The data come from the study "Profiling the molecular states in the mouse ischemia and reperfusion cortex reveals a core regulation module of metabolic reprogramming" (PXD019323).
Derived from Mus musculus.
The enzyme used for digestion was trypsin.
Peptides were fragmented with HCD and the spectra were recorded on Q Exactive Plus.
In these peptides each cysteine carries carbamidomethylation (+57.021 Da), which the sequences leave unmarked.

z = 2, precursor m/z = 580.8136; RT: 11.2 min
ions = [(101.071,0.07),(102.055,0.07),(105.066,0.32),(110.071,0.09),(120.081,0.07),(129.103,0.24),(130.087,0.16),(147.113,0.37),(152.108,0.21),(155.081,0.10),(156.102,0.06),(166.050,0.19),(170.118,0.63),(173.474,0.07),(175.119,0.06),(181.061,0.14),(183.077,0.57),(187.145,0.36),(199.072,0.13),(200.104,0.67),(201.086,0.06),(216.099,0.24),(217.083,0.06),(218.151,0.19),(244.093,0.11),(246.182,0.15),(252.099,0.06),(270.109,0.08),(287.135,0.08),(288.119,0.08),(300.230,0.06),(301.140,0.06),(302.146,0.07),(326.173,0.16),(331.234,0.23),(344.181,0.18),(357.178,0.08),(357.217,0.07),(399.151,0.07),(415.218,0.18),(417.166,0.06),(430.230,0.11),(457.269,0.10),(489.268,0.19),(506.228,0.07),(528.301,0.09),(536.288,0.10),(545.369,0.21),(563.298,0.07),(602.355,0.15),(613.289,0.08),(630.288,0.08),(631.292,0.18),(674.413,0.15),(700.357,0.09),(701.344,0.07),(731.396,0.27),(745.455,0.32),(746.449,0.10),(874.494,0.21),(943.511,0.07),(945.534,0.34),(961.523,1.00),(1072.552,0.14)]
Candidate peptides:
* AQSEAEK(+86.04)LAK 90%
Modifications: hydroxyisobutyrylation on K7; Explained intensity: 57%; From protein: Moesin (Msn, P26041); Species: Mus musculus; Order taken from the database: A1-Q2
Fragment matches: {"961.523": "y8", "200.104": "b2", "183.077": "b2-NH3", "147.113": "y1", "745.455": "y6", "129.103": "y1-H2O", "216.099": "QS internal", "331.234": "y3", "874.494": "y7", "545.369": "y4", "218.151": "y2", "415.218": "AEK(+86.04) internal", "344.181": "EK(+86.04) internal", "326.173": "EK(+86.04)-H2O internal", "130.087": "y1-NH3", "674.413": "y5", "1072.552": "y9-NH3", "199.072": "SE-H2O internal", "457.269": "EK(+86.04)L internal", "536.288": "y9-H2O²⁺", "528.301": "AEK(+86.04)L internal", "288.119": "SEA internal", "287.135": "b3", "270.109": "b3-NH3", "943.511": "y8-H2O", "101.071": "Q immonium", "102.055": "E immonium", "399.151": "b4-NH3", "217.083": "SE internal", "417.166": "SEAE internal", "201.086": "EA internal"}